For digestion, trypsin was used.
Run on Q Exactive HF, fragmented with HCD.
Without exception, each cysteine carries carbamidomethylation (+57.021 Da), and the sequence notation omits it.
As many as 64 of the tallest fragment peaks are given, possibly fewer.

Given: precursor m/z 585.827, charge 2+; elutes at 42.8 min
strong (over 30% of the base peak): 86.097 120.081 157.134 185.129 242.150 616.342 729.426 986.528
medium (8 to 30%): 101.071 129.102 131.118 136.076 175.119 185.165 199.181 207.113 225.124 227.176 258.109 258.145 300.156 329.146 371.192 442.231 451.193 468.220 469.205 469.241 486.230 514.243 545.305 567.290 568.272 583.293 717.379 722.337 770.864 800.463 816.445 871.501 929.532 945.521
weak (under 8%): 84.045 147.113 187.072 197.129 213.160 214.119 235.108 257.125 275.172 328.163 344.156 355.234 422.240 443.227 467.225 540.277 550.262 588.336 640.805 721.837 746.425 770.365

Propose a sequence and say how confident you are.
ALN[Deamidated]AALAQIER
Probability correct: 0.99

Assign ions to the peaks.
84.045 [imm E-H2O], 86.097 [imm L/I], 101.071 [imm Q], 157.134 [a2+], 175.119 [y1+], 185.129 [b2+], 187.072 [int N[Deamidated]A], 242.150 [int QI], 258.109 [int N[Deamidated]AA], 300.156 [b3+], 371.192 [b4+], 442.231 [b5+], 545.305 [y4+], 616.342 [y5+], 729.426 [y6+], 800.463 [y7+], 871.501 [y8+], 986.528 [y9+]

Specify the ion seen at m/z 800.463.
For m/z 800.463, the assignment is y7+: the last 7 residues (ALAQIER), charge 1+.

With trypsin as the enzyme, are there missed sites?
Zero.

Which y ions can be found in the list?
y1, y4, y5, y6, y7, y8 and y9.